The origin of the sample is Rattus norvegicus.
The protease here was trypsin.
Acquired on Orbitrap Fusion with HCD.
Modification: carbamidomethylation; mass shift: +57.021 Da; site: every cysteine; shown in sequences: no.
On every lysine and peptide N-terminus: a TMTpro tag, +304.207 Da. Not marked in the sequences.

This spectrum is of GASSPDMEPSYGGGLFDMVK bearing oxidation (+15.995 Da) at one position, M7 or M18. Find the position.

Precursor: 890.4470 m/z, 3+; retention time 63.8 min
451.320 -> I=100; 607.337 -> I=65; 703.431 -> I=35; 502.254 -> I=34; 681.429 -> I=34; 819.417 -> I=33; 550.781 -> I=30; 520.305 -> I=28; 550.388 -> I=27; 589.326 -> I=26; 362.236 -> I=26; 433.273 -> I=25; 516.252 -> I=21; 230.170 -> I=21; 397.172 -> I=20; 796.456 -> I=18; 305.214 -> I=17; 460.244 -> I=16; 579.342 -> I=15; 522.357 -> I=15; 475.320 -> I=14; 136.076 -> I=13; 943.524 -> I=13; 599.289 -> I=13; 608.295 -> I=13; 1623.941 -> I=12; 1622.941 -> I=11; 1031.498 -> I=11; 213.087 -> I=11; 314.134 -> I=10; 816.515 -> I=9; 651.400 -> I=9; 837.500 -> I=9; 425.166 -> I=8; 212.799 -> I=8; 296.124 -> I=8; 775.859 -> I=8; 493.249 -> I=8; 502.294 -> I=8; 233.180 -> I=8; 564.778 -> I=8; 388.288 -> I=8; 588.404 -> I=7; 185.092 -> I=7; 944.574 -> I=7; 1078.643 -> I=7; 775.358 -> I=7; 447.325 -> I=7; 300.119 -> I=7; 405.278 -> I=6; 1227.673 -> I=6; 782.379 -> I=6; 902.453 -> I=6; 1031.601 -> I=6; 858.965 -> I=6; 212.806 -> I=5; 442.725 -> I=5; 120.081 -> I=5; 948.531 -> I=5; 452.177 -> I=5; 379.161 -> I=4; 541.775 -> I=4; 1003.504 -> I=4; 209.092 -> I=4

The modification is located at M7, i.e. GASSPDM(+15.99)EPSYGGGLFDMVK. Compatible with y3+ at 681.429, y4+ at 796.456 and y5+ at 943.524: M7. Not compatible: M18.

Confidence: probable
Identified fragments: y1+ 451.320, b4+ 607.337, y3+ 681.429, b6+ 819.417, b3+ 520.305, y2+ 550.388, b4-H2O+ 589.326, b1+ 362.236, b2+ 433.273, y4+ 796.456, intact tag 305.214, a4+ 579.342, imm(Y) 136.076, y5+ 943.524, b8-CH4SO+ 1031.498, int. PD 213.087, int. EPS 314.134, int. EPS-H2O 296.124, b3-H2O+ 502.294, int. SP 185.092, int. SPD 300.119, a2+ 405.278, y9+ 1227.673, b7-CH4SO+ 902.453, imm(F) 120.081